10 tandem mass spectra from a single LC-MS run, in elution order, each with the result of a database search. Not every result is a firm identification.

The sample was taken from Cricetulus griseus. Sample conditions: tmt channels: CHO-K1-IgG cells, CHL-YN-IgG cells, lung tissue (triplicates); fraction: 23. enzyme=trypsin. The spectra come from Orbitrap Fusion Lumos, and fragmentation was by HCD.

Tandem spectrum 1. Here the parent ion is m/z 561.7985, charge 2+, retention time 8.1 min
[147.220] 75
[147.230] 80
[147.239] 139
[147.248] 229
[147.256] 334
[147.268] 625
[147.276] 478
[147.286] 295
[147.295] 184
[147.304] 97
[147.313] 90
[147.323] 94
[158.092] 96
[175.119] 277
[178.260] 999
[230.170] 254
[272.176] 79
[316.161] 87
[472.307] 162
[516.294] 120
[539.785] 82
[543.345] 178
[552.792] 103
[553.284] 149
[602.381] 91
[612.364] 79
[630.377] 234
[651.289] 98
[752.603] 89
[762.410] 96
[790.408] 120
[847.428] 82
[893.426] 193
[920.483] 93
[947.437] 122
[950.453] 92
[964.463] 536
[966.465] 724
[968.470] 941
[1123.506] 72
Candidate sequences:
1) K(tmt)NASC(cam)GTR - moderate, 80%
2) (tmt)-KNASC(cam)GTR - very low, 5%
Localization is not certain.
Explained peaks, taking the likeliest candidate:
[147.220] 75 "?"
[147.230] 80 "?"
[147.239] 139 "?"
[147.248] 229 "?"
[147.256] 334 "?"
[147.268] 625 "?"
[147.276] 478 "?"
[147.286] 295 "?"
[147.295] 184 "?"
[147.304] 97 "?"
[147.313] 90 "?"
[147.323] 94 "?"
[158.092] 96 "y1-NH3"
[175.119] 277 "y1"
[178.260] 999 "?"
[230.170] 254 "whole tag"
[272.176] 79 "?"
[316.161] 87 "y3-NH3"
[472.307] 162 "b2"
[516.294] 120 "?"
[539.785] 82 "?"
[543.345] 178 "b3"
[552.792] 103 "parent-H2O^2"
[553.284] 149 "parent-NH3^2"
[602.381] 91 "a4"
[612.364] 79 "b4-H2O"
[630.377] 234 "b4"
[651.289] 98 "y6"
[752.603] 89 "?"
[762.410] 96 "a5"
[790.408] 120 "b5"
[847.428] 82 "b6"
[893.426] 193 "?"
[920.483] 93 "?"
[947.437] 122 "?"
[950.453] 92 "?"
[964.463] 536 "?"
[966.465] 724 "?"
[968.470] 941 "?"
[1123.506] 72 "?"

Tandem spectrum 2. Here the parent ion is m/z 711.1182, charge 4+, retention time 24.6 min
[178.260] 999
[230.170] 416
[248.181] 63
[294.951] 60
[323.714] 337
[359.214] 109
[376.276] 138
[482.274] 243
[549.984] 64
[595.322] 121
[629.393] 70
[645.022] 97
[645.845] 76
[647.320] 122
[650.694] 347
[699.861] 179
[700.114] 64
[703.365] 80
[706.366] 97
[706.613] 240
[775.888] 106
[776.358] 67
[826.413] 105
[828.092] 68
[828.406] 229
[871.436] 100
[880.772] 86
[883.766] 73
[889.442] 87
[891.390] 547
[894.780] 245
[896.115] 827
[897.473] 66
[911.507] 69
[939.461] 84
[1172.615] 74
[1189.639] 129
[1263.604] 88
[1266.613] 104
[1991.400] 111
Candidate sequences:
1) (tmt)-ENSSEDQSSK(tmt)TPESTENRK(tmt) selected as M+1 - very high, 99%
Explained peaks:
[178.260] 999 "?"
[230.170] 416 "whole tag"
[248.181] 63 "?"
[294.951] 60 "?"
[323.714] 337 "y3^2"
[359.214] 109 "b1"
[376.276] 138 "y1"
[482.274] 243 "y6^2"
[549.984] 64 "y10^3"
[595.322] 121 "y8^2"
[629.393] 70 "y3-NH3"
[645.022] 97 "?"
[645.845] 76 "y9^2"
[647.320] 122 "b4"
[650.694] 347 "y13^3"
[699.861] 179 "?"
[700.114] 64 "?"
[703.365] 80 "?"
[706.366] 97 "parent-H2O^4"
[706.613] 240 "parent-NH3^4"
[775.888] 106 "b10^2"
[776.358] 67 "b5"
[826.413] 105 "b11^2"
[828.092] 68 "y18^3"
[828.406] 229 "?"
[871.436] 100 "?"
[880.772] 86 "?"
[883.766] 73 "?"
[889.442] 87 "?"
[891.390] 547 "b6"
[894.780] 245 "?"
[896.115] 827 "?"
[897.473] 66 "?"
[911.507] 69 "y12^2"
[939.461] 84 "b13^2"
[1172.615] 74 "y8-NH3"
[1189.639] 129 "y8"
[1263.604] 88 "?"
[1266.613] 104 "?"
[1991.400] 111 "?"

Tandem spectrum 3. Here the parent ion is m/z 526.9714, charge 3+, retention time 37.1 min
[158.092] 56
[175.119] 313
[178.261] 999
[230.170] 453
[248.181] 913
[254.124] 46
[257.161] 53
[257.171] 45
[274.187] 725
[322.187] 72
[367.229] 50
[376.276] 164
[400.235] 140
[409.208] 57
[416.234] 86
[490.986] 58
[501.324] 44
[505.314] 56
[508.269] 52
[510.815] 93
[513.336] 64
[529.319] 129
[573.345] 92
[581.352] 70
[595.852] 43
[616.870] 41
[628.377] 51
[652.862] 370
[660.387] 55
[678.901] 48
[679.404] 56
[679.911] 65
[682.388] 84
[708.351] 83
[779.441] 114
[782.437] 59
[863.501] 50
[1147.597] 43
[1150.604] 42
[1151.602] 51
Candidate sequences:
1) (tmt)-EGINRPPPVDVR selected as M+1 - very high, 99%
Explained peaks:
[158.092] 56 "y1-NH3"
[175.119] 313 "y1"
[178.261] 999 "?"
[230.170] 453 "whole tag"
[248.181] 913 "?"
[254.124] 46 "?"
[257.161] 53 "y2-NH3"
[257.171] 45 "?"
[274.187] 725 "y2"
[322.187] 72 "?"
[367.229] 50 "?"
[376.276] 164 "?"
[400.235] 140 "b5^2"
[409.208] 57 "PPVD internal"
[416.234] 86 "b2"
[490.986] 58 "?"
[501.324] 44 "a3"
[505.314] 56 "?"
[508.269] 52 "?"
[510.815] 93 "?"
[513.336] 64 "?"
[529.319] 129 "b3"
[573.345] 92 "?"
[581.352] 70 "?"
[595.852] 43 "?"
[616.870] 41 "?"
[628.377] 51 "?"
[652.862] 370 "b10^2"
[660.387] 55 "?"
[678.901] 48 "?"
[679.404] 56 "?"
[679.911] 65 "?"
[682.388] 84 "y6"
[708.351] 83 "?"
[779.441] 114 "y7"
[782.437] 59 "b5-NH3"
[863.501] 50 "?"
[1147.597] 43 "?"
[1150.604] 42 "?"
[1151.602] 51 "?"

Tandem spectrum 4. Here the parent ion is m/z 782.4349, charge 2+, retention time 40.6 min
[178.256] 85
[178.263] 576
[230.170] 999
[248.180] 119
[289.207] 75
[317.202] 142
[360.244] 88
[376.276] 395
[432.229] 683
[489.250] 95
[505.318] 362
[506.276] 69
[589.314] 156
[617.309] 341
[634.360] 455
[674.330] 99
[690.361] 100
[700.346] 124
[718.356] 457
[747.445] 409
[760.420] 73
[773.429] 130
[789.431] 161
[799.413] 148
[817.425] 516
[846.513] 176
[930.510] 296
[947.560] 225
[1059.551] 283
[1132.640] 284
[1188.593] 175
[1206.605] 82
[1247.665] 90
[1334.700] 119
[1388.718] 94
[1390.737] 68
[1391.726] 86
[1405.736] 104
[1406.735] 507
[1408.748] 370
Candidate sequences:
1) (tmt)-SN(deam)GQTVIEEK(tmt) - very high, 99%
Explained peaks:
[178.256] 85 "?"
[178.263] 576 "?"
[230.170] 999 "whole tag"
[248.180] 119 "?"
[289.207] 75 "a1"
[317.202] 142 "b1"
[360.244] 88 "?"
[376.276] 395 "y1"
[432.229] 683 "b2"
[489.250] 95 "b3"
[505.318] 362 "y2"
[506.276] 69 "?"
[589.314] 156 "a4"
[617.309] 341 "b4"
[634.360] 455 "y3"
[674.330] 99 "?"
[690.361] 100 "a5"
[700.346] 124 "b5-H2O"
[718.356] 457 "b5"
[747.445] 409 "y4"
[760.420] 73 "?"
[773.429] 130 "parent-H2O^2"
[789.431] 161 "a6"
[799.413] 148 "b6-H2O"
[817.425] 516 "b6"
[846.513] 176 "y5"
[930.510] 296 "b7"
[947.560] 225 "y6"
[1059.551] 283 "b8"
[1132.640] 284 "y8"
[1188.593] 175 "b9"
[1206.605] 82 "?"
[1247.665] 90 "y9"
[1334.700] 119 "?"
[1388.718] 94 "?"
[1390.737] 68 "?"
[1391.726] 86 "?"
[1405.736] 104 "?"
[1406.735] 507 "?"
[1408.748] 370 "?"

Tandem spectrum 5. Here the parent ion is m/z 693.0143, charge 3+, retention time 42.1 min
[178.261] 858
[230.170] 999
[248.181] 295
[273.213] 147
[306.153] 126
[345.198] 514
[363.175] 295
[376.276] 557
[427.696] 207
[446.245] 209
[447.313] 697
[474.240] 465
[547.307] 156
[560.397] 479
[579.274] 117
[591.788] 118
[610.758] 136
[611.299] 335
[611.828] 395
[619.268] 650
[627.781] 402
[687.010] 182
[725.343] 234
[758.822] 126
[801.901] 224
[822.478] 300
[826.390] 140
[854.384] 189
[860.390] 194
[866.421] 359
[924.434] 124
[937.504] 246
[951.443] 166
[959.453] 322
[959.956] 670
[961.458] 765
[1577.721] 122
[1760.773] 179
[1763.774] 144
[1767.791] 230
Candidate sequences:
1) (tmt)-DEHNEERDMMLAK(tmt) selected as M+1 - very high, 99%
Explained peaks:
[178.261] 858 "?"
[230.170] 999 "whole tag"
[248.181] 295 "?"
[273.213] 147 "?"
[306.153] 126 "b3^2"
[345.198] 514 "b1"
[363.175] 295 "b4^2"
[376.276] 557 "y1"
[427.696] 207 "b5^2"
[446.245] 209 "a2"
[447.313] 697 "y2"
[474.240] 465 "b2"
[547.307] 156 "y7^2"
[560.397] 479 "y3"
[579.274] 117 "?"
[591.788] 118 "?"
[610.758] 136 "?"
[611.299] 335 "b3"
[611.828] 395 "y8^2"
[619.268] 650 "b8-NH3^2"
[627.781] 402 "b8^2"
[687.010] 182 "parent-NH3^3"
[725.343] 234 "b4"
[758.822] 126 "b10^2"
[801.901] 224 "y11^2"
[822.478] 300 "y5"
[826.390] 140 "a5"
[854.384] 189 "b5"
[860.390] 194 "?"
[866.421] 359 "y12^2"
[924.434] 124 "?"
[937.504] 246 "y6"
[951.443] 166 "?"
[959.453] 322 "?"
[959.956] 670 "?"
[961.458] 765 "?"
[1577.721] 122 "?"
[1760.773] 179 "?"
[1763.774] 144 "?"
[1767.791] 230 "?"

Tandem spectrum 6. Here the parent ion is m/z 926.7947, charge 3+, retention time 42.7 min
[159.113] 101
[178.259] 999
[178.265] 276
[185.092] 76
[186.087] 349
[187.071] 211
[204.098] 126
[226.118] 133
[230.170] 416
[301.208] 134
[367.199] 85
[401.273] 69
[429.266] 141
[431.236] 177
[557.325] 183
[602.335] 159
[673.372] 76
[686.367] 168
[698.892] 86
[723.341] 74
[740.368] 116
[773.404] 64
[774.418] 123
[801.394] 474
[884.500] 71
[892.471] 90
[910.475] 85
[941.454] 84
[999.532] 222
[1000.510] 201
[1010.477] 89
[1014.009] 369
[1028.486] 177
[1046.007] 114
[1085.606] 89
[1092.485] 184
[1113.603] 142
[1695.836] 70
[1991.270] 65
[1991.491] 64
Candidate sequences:
1) (tmt)-AQQEDM(ox)GSPQTAK(tmt)EDPSLSVQG selected as M+1 - high, 90%
Explained peaks:
[159.113] 101 "?"
[178.259] 999 "?"
[178.265] 276 "?"
[185.092] 76 "?"
[186.087] 349 "y2-H2O"
[187.071] 211 "y2-NH3"
[204.098] 126 "y2"
[226.118] 133 "?"
[230.170] 416 "whole tag"
[301.208] 134 "b1"
[367.199] 85 "?"
[401.273] 69 "a2"
[429.266] 141 "b2"
[431.236] 177 "?"
[557.325] 183 "b3"
[602.335] 159 "K(tmt)ED internal"
[673.372] 76 "AK(tmt)ED internal"
[686.367] 168 "b4"
[698.892] 86 "?"
[723.341] 74 "?"
[740.368] 116 "?"
[773.404] 64 "a5"
[774.418] 123 "?"
[801.394] 474 "b5"
[884.500] 71 "PQTAK(tmt)E internal"
[892.471] 90 "?"
[910.475] 85 "?"
[941.454] 84 "b7-CH4SO"
[999.532] 222 "?"
[1000.510] 201 "?"
[1010.477] 89 "?"
[1014.009] 369 "?"
[1028.486] 177 "b8-CH4SO"
[1046.007] 114 "b15^2"
[1085.606] 89 "?"
[1092.485] 184 "b8"
[1113.603] 142 "?"
[1695.836] 70 "?"
[1991.270] 65 "?"
[1991.491] 64 "?"

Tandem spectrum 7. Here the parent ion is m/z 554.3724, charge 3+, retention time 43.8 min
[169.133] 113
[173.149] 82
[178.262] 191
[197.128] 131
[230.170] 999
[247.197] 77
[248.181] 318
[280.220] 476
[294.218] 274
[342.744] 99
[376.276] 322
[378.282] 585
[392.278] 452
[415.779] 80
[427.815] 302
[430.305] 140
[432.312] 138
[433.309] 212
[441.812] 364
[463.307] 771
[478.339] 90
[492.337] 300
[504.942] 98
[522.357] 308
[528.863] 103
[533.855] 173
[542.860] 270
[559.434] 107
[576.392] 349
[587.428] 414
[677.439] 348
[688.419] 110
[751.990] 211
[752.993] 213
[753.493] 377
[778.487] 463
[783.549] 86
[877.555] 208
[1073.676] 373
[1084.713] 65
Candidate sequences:
1) (tmt)-K(tmt)PVVTTISK(tmt) selected as M+1 - very high, 99%
Explained peaks:
[169.133] 113 "PV-CO internal"
[173.149] 82 "?"
[178.262] 191 "?"
[197.128] 131 "PV internal"
[230.170] 999 "whole tag"
[247.197] 77 "?"
[248.181] 318 "?"
[280.220] 476 "?"
[294.218] 274 "b1^2"
[342.744] 99 "b2^2"
[376.276] 322 "y1"
[378.282] 585 "?"
[392.278] 452 "b3^2"
[415.779] 80 "?"
[427.815] 302 "?"
[430.305] 140 "?"
[432.312] 138 "?"
[433.309] 212 "?"
[441.812] 364 "b4^2"
[463.307] 771 "y2"
[478.339] 90 "?"
[492.337] 300 "b5^2"
[504.942] 98 "?"
[522.357] 308 "?"
[528.863] 103 "?"
[533.855] 173 "b6-H2O^2"
[542.860] 270 "b6^2"
[559.434] 107 "a1"
[576.392] 349 "y3"
[587.428] 414 "b1"
[677.439] 348 "y4"
[688.419] 110 "?"
[751.990] 211 "?"
[752.993] 213 "?"
[753.493] 377 "?"
[778.487] 463 "y5"
[783.549] 86 "b3"
[877.555] 208 "y6"
[1073.676] 373 "y8"
[1084.713] 65 "b6"

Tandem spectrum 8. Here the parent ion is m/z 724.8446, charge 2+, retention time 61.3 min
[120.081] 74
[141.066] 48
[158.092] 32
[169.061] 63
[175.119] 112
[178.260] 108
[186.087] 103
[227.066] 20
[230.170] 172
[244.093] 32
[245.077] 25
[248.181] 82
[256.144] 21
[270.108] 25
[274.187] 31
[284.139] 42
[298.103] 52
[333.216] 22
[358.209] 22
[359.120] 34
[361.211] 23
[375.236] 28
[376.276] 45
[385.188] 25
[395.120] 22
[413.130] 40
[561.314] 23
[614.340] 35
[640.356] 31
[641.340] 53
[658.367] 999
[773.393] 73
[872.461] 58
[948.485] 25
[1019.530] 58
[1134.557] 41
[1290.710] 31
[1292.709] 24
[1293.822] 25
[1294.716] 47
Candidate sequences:
1) ANEDFVDPWTVR - very high, 99%
Explained peaks:
[120.081] 74 "imm F"
[141.066] 48 "?"
[158.092] 32 "a2"
[169.061] 63 "b2-NH3"
[175.119] 112 "y1"
[178.260] 108 "?"
[186.087] 103 "b2"
[227.066] 20 "ED-H2O internal"
[230.170] 172 "?"
[244.093] 32 "NE internal"
[245.077] 25 "ED internal"
[248.181] 82 "?"
[256.144] 21 "PW-CO internal"
[270.108] 25 "?"
[274.187] 31 "y2"
[284.139] 42 "PW internal"
[298.103] 52 "b3-NH3"
[333.216] 22 "?"
[358.209] 22 "y3-NH3"
[359.120] 34 "NED internal"
[361.211] 23 "?"
[375.236] 28 "y3"
[376.276] 45 "?"
[385.188] 25 "PWT internal"
[395.120] 22 "?"
[413.130] 40 "b4-NH3"
[561.314] 23 "y4"
[614.340] 35 "?"
[640.356] 31 "y5-H2O"
[641.340] 53 "y5-NH3"
[658.367] 999 "y5"
[773.393] 73 "y6"
[872.461] 58 "y7"
[948.485] 25 "?"
[1019.530] 58 "y8"
[1134.557] 41 "y9"
[1290.710] 31 "?"
[1292.709] 24 "?"
[1293.822] 25 "?"
[1294.716] 47 "?"

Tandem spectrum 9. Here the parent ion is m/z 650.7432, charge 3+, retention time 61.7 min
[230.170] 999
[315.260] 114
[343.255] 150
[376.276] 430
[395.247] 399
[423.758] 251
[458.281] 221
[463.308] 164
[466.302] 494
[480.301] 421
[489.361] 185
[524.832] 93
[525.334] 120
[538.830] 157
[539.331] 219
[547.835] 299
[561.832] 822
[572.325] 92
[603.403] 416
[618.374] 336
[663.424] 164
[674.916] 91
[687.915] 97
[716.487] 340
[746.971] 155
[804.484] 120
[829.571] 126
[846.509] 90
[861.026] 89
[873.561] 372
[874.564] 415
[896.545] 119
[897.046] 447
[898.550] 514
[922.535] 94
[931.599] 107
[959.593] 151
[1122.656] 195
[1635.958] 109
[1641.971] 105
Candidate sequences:
1) (tmt)-IDNFK(tmt)PLSLSK(tmt) selected as M+1 - very high, 99%
Explained peaks:
[230.170] 999 "whole tag"
[315.260] 114 "a1"
[343.255] 150 "b1"
[376.276] 430 "y1"
[395.247] 399 "?"
[423.758] 251 "?"
[458.281] 221 "b2"
[463.308] 164 "y2"
[466.302] 494 "?"
[480.301] 421 "?"
[489.361] 185 "?"
[524.832] 93 "?"
[525.334] 120 "?"
[538.830] 157 "b5^2"
[539.331] 219 "b5^2 isotope"
[547.835] 299 "?"
[561.832] 822 "?"
[572.325] 92 "b3"
[603.403] 416 "?"
[618.374] 336 "?"
[663.424] 164 "y4"
[674.916] 91 "?"
[687.915] 97 "?"
[716.487] 340 "?"
[746.971] 155 "?"
[804.484] 120 "?"
[829.571] 126 "?"
[846.509] 90 "?"
[861.026] 89 "?"
[873.561] 372 "y6"
[874.564] 415 "y6 isotope"
[896.545] 119 "?"
[897.046] 447 "?"
[898.550] 514 "?"
[922.535] 94 "?"
[931.599] 107 "?"
[959.593] 151 "?"
[1122.656] 195 "?"
[1635.958] 109 "?"
[1641.971] 105 "?"

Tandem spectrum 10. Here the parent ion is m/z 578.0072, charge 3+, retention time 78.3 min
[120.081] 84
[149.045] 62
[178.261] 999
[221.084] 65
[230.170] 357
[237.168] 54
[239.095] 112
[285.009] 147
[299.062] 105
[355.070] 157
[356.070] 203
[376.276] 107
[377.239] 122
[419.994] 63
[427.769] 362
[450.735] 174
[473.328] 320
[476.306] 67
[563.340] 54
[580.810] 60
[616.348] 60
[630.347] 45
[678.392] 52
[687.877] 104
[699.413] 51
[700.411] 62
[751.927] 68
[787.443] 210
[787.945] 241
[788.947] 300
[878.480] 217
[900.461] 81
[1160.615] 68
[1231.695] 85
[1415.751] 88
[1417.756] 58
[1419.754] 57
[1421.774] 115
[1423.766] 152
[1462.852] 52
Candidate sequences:
1) (tmt)-FVSISDLFVPK(tmt) with a sodium ion in place of a proton (+21.982 Da) (unlocalised) - high, 90%
Explained peaks:
[120.081] 84 "imm F"
[149.045] 62 "?"
[178.261] 999 "?"
[221.084] 65 "?"
[230.170] 357 "whole tag"
[237.168] 54 "y2^2"
[239.095] 112 "?"
[285.009] 147 "?"
[299.062] 105 "?"
[355.070] 157 "?"
[356.070] 203 "?"
[376.276] 107 "y1"
[377.239] 122 "b1"
[419.994] 63 "?"
[427.769] 362 "?"
[450.735] 174 "?"
[473.328] 320 "y2"
[476.306] 67 "b2"
[563.340] 54 "b3"
[580.810] 60 "?"
[616.348] 60 "?"
[630.347] 45 "?"
[678.392] 52 "y10^2"
[687.877] 104 "?"
[699.413] 51 "?"
[700.411] 62 "?"
[751.927] 68 "?"
[787.443] 210 "?"
[787.945] 241 "?"
[788.947] 300 "?"
[878.480] 217 "?"
[900.461] 81 "b6"
[1160.615] 68 "b8"
[1231.695] 85 "?"
[1415.751] 88 "?"
[1417.756] 58 "?"
[1419.754] 57 "?"
[1421.774] 115 "?"
[1423.766] 152 "?"
[1462.852] 52 "?"